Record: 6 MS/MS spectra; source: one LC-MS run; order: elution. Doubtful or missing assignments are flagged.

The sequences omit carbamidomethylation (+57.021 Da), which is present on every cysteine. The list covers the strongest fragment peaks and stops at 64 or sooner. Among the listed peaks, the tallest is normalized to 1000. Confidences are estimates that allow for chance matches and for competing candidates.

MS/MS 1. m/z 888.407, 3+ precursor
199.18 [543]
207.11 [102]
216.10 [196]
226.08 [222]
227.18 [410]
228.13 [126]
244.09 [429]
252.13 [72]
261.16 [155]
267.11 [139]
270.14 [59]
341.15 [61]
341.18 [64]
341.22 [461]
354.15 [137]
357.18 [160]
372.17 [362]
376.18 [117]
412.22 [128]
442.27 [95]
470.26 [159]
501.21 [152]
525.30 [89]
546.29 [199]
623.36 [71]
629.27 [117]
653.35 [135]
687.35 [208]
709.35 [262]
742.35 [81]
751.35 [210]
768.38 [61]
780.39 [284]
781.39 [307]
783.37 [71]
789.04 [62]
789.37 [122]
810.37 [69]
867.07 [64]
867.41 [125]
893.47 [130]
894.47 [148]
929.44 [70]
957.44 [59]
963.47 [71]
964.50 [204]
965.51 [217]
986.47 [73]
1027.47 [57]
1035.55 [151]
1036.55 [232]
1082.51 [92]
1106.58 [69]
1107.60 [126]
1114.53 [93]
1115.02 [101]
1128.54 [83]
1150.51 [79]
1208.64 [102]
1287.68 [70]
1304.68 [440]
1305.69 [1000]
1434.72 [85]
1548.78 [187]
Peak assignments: y7 (751.35), y7(2+) (376.18), y9 +FE (1027.47), b3 +AYH (372.17), b4 +E (501.21), b5 +Q (629.27), b6 +L (742.35), b10 (1150.51), b14(2+) (783.37), y7-CH4SO (687.35), y9-CH4SO (963.47), b3-H2O (354.15), b15-NH3(2+) (810.37), a2 (207.11)
Proposed peptide: AYHEQLSVAEITNSAFEPASMM[Oxidation]AK plus a sodium ion in place of a proton (+21.982 Da), site not determined, 20%; AYHEQLSVAEITNSAFEPASM[Oxidation]MAK plus a sodium ion in place of a proton (+21.982 Da), site not determined, 20%
Too few site-determining ions to place the modification firmly.

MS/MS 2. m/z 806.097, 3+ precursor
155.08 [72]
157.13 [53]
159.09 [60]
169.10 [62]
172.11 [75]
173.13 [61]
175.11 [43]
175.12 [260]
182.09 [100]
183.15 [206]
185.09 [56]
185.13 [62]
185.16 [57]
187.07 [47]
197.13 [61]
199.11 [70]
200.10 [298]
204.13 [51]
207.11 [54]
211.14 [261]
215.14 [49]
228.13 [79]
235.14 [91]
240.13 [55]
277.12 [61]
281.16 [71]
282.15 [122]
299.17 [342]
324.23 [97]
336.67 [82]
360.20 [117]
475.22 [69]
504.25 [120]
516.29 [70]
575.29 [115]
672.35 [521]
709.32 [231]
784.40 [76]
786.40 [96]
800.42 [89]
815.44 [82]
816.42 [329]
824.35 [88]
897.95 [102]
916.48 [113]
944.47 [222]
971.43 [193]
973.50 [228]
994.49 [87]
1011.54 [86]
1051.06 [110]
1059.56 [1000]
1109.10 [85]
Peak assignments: y1 +R (175.12), y5 (516.29), y8 +GLE (815.44), y9 +T (916.48), y10 +G (973.50), y16(2+) (816.42), y17(2+) +Y (897.95), y20(2+) +PLL (1059.56), y21(2+) +V (1109.10), b2 +QA (200.10), b3 +V (299.17), y20-NH3(2+) (1051.06), b2-H2O (182.09), b3-H2O (281.16), b3-NH3 (282.15), a2 (172.11), prec-NH3(3+) (800.42), internal PL-CO (183.15), internal SP (185.09), internal VP (197.13), internal PL (211.14), internal PLL (324.23)
Proposed peptide: QAVPLLYPESPLIGTGLEAQAAR plus a sodium ion in place of a proton (+21.982 Da), site not determined, 20%; QAVPLLYPESPLIGTGIEAQAAR with a sodium ion in place of a proton (+21.982 Da); the site is not settled, 20%
Leucine and isoleucine cannot be told apart here.

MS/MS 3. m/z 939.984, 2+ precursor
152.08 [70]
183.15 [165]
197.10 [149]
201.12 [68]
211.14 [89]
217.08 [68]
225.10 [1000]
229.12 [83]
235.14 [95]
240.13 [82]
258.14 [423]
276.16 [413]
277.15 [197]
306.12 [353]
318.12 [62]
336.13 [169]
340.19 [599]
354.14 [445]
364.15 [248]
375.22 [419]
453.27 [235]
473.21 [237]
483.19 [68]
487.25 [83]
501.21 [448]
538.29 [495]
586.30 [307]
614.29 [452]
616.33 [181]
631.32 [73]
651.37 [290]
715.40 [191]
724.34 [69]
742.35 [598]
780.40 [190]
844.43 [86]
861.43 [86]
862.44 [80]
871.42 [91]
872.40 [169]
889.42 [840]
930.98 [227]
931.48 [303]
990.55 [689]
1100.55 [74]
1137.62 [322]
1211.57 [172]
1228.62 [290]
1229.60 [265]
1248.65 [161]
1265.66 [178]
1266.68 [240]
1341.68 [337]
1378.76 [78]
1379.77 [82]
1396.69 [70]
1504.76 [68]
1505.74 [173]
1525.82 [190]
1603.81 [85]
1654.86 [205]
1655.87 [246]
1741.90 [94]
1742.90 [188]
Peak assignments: nothing assigned
Proposed peptide: none found

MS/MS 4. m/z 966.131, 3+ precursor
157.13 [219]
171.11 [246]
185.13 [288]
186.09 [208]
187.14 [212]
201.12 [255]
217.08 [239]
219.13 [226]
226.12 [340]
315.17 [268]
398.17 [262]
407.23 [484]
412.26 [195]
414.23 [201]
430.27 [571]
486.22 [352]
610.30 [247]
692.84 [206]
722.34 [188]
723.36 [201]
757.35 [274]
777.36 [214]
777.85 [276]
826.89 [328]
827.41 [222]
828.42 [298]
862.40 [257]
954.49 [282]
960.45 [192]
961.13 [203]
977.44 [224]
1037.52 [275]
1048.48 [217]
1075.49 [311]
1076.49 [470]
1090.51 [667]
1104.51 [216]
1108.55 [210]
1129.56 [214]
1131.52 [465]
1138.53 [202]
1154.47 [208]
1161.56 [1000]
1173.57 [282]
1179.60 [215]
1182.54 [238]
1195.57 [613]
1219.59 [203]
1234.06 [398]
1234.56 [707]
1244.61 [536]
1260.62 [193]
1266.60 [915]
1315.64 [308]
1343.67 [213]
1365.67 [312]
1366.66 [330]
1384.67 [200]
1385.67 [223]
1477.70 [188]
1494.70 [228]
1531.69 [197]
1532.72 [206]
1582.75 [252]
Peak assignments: y2 +LS (219.13), y8 (828.42), y10 +YF (1138.53), y11 +G (1195.57), y12 +A (1266.60), y13 +V (1365.67), y14 +E (1494.70), y16(2+) +AS (826.89), y24(2+) (1234.06), b4 (430.27), b11 (1131.52), b12 +L (1244.61), b13 +A (1315.64), b15 +SE (1531.69), y2-H2O (201.12), y14-NH3 (1477.70), b4-H2O (412.26), b14-H2O (1384.67), b14-H2O(2+) (692.84), b15-H2O(2+) (757.35), prec-NH3(3+) (960.45), internal PQGD (398.17), y24(2+) isotope (1234.56), y13 isotope (1366.66), b14-H2O isotope (1385.67)
Proposed peptide: KLSTPQGDCSGLASEVAGYFDKVSSALS + a sodium ion in place of a proton (+21.982 Da) (site open), 40%

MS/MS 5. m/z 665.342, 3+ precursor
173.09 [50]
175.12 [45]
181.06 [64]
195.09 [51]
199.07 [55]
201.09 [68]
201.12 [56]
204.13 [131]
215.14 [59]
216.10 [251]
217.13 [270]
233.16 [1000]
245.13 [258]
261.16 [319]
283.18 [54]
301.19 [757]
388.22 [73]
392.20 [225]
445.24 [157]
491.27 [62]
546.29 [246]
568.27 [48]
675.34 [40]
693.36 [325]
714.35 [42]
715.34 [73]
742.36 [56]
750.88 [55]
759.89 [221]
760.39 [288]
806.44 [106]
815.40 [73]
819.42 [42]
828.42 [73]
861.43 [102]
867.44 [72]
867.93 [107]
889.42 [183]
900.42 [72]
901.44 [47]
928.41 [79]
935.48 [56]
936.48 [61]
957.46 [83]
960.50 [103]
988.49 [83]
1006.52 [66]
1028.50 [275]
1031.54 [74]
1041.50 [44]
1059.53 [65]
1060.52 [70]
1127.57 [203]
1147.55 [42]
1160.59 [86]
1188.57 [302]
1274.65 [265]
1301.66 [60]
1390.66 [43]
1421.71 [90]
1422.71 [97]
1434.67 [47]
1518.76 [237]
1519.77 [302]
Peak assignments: nothing assigned
Proposed peptide: unassigned

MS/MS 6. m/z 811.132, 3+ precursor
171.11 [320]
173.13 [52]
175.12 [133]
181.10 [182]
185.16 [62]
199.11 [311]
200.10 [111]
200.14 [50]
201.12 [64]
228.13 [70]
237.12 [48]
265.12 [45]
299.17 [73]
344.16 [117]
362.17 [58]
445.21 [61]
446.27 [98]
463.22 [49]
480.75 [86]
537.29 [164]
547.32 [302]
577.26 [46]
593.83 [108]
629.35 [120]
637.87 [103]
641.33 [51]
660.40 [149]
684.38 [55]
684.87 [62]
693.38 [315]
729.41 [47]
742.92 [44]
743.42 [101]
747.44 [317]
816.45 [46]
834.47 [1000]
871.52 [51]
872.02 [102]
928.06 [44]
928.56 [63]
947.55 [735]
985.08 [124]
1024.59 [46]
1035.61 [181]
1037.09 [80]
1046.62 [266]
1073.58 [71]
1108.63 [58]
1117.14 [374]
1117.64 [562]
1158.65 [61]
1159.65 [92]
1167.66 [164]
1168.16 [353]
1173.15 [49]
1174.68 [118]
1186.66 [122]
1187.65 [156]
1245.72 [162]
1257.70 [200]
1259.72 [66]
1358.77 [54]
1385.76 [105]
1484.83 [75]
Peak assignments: y1 +R (175.12), y4 +ASL (446.27), y5 +T (547.32), y6 +L (660.40), y7 +S (747.44), y8 +S (834.47), y9 +I (947.55), y10 +V (1046.62), y11 +Q (1174.68), y12 +A (1245.72), y16(2+) (871.52), y17(2+) +L (928.06), y18(2+) +N (985.08), y19(2+) +T (1035.61), y20(2+) +Y (1117.14), y21(2+) +T (1167.66), b2 +PT (199.11), b3 +Y (362.17), b4 +T (463.22), b5 +N (577.26), b8(2+) +LNR (480.75), b9 +L (1073.58), b9(2+) (537.29), b10 +I (1186.66), b10(2+) (593.83), b11 +A (1257.70), b11(2+) (629.35), b12 +Q (1385.76), b12(2+) (693.38), b13 +V (1484.83), b13(2+) (742.92), y8-H2O (816.45), y20-NH3(2+) (1108.63), y21-H2O(2+) (1158.65), b2-H2O (181.10), b3-H2O (344.16), b4-H2O (445.21), b12-H2O(2+) (684.38), b12-NH3(2+) (684.87), a2 (171.11), internal IS-CO (173.13), internal AQ (200.10), internal NL-CO (200.14), internal IS (201.12), internal NL (228.13), internal TY-CO (237.12), internal TY (265.12), internal AQV (299.17), y16(2+) isotope (872.02), y17(2+) isotope (928.56), y20(2+) isotope (1117.64), y21(2+) isotope (1168.16)
Proposed peptide: PTYTNLNRLIAQVISSLTASLR, 98%
Mods: none
Calculated mass: 2430.3595 Da
Residues the ladder does not order: N7-R8, A19-L21

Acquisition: Digestion was done with trypsin. Data were collected on Q Exactive.